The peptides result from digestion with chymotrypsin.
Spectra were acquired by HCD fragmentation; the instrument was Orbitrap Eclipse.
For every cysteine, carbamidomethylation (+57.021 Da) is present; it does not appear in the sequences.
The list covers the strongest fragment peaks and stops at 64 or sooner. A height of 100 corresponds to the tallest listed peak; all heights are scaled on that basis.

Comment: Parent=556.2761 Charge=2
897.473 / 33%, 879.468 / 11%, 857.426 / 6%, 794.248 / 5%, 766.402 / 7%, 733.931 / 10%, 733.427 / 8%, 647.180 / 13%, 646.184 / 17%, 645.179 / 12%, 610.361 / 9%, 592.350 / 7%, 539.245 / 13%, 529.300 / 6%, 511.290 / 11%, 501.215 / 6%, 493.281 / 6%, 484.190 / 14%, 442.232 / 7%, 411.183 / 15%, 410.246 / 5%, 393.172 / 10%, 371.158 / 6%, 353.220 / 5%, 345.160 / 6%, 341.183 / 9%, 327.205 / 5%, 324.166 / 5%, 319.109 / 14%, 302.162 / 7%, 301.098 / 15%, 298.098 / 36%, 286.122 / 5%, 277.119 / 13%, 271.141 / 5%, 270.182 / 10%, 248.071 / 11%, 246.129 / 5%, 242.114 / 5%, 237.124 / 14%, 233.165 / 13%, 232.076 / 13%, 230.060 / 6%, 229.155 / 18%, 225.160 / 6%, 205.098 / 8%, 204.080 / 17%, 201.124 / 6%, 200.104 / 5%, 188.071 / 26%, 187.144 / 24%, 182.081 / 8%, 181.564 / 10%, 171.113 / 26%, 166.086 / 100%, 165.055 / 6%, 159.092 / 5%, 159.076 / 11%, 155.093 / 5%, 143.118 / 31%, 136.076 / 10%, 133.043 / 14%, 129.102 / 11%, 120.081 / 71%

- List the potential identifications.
  GLVGTTVCSAF
Certainty: 99%
Close rivals: n/a

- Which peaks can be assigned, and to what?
  166.09 y1 | 120.08 F immonium | 143.12 a2 | 171.11 b2 | 301.10 CSA-H2O internal | 319.11 CSA internal | 237.12 y2 | 133.04 C(cam) immonium | 484.19 y4 | 511.29 b6-H2O | 270.18 b3 | 610.36 b7-H2O | 857.43 b9-H2O | 529.30 b6 | 327.21 b4 | 410.25 b5-H2O

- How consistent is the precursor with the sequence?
  Calc. m/z 556.2762, error -0.3 ppm.

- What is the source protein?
  Glutathione S-transferase 3, mitochondrial (MGST3, O14880), residues 124 to 134.

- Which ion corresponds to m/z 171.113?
  m/z 171.113, ion b2, the first 2 residues (GL), charge 1+.